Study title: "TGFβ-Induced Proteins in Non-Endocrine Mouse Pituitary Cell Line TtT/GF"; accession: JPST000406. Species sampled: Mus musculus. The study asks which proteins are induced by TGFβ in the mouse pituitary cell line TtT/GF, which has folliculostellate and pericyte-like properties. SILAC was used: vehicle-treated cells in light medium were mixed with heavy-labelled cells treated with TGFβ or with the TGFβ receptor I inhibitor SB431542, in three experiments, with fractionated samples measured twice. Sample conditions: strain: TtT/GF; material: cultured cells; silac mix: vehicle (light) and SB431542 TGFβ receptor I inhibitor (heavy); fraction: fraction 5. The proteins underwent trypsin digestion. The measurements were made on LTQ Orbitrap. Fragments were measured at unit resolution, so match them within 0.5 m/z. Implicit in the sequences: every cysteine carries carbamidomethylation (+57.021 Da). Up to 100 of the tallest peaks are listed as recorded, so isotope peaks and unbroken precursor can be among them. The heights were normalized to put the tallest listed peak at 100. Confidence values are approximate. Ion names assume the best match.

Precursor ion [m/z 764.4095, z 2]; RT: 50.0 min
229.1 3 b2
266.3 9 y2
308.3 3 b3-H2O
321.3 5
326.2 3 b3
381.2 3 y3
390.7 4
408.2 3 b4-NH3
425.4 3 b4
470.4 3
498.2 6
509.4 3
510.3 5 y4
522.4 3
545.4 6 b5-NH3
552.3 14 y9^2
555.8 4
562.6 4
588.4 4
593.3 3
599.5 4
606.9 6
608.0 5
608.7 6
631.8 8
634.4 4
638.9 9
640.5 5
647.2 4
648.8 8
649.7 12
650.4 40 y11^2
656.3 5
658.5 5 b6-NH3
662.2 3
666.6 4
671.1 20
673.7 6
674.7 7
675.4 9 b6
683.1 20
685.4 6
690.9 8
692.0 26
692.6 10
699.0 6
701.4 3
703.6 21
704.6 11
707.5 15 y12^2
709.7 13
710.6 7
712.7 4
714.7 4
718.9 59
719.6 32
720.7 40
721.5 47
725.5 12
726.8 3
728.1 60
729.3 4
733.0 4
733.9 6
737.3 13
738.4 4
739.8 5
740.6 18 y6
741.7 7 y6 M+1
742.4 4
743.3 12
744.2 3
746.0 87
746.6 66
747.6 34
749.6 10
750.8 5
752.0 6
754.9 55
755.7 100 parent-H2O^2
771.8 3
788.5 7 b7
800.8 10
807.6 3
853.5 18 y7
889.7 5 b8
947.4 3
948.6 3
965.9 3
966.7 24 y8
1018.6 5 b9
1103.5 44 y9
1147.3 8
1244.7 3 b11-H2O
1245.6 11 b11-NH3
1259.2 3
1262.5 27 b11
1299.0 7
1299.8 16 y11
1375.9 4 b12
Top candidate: NNPVHLITEEDLK(+6.02) (confident, 99%)
Mods: a heavy SILAC label on K13 | Chemical formula: C60[13C]6H108N18O23 | Explained intensity: 31% | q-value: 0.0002 | Protein: E3 UFM1-protein ligase 1 (Ufl1, Q8CCJ3) | Protein positions: 390-402 | Organism: Mus musculus | Residues whose order the peaks leave open: none